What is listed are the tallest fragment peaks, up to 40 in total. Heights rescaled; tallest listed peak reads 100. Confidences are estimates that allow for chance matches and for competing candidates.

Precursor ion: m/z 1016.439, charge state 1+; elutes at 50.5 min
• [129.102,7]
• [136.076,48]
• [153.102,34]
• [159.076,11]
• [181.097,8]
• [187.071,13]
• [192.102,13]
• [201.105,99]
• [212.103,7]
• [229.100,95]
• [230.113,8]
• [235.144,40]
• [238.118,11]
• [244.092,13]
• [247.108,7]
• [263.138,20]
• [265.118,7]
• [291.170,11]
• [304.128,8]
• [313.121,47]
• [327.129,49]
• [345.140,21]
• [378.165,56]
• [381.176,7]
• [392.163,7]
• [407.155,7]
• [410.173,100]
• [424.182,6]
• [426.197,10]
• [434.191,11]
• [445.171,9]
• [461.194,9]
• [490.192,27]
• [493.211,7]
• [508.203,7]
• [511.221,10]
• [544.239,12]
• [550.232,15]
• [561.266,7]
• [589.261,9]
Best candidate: YVDAGTPMY
How sure: confident, 99%
Elemental formula: C46H65N9O15S; Bonds covered: 5 of 8; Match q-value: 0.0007; Observed mass: 1015.432 Da; Residues the ladder does not order: Y1-V2, A4-G5, M8-Y9
Fragment matches:
• [129.102,7] ?
• [136.076,48] Y immonium
• [153.102,34] ?
• [159.076,11] ?
• [181.097,8] ?
• [187.071,13] ?
• [192.102,13] ?
• [201.105,99] ?
• [212.103,7] int(AGT-H2O)
• [229.100,95] ?
• [230.113,8] int(AGT)
• [235.144,40] a(2)
• [238.118,11] ?
• [244.092,13] int(DAG)
• [247.108,7] ?
• [263.138,20] b(2)
• [265.118,7] ?
• [291.170,11] ?
• [304.128,8] ?
• [313.121,47] y(2)
• [327.129,49] ?
• [345.140,21] int(DAGT)
• [378.165,56] b(3)
• [381.176,7] ?
• [392.163,7] y(3)-H2O
• [407.155,7] ?
• [410.173,100] y(3)
• [424.182,6] ?
• [426.197,10] ?
• [434.191,11] ?
• [445.171,9] ?
• [461.194,9] ?
• [490.192,27] ?
• [493.211,7] y(4)-H2O
• [508.203,7] ?
• [511.221,10] y(4)
• [544.239,12] ?
• [550.232,15] y(5)-H2O
• [561.266,7] ?
• [589.261,9] b(6)-H2O

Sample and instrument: Species sampled: Homo sapiens. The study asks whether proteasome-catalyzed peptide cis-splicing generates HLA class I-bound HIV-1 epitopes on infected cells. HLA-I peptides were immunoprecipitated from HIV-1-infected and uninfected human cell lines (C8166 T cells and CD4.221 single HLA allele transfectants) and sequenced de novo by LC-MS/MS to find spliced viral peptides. Experimental condition: strain: C8166; material: T cell line cells; treatment: uninfected; extract: HLA class I-bound peptides (W6/32 immunoprecipitation). Protease: none. The experiment used Orbitrap Fusion Lumos as its mass spectrometer.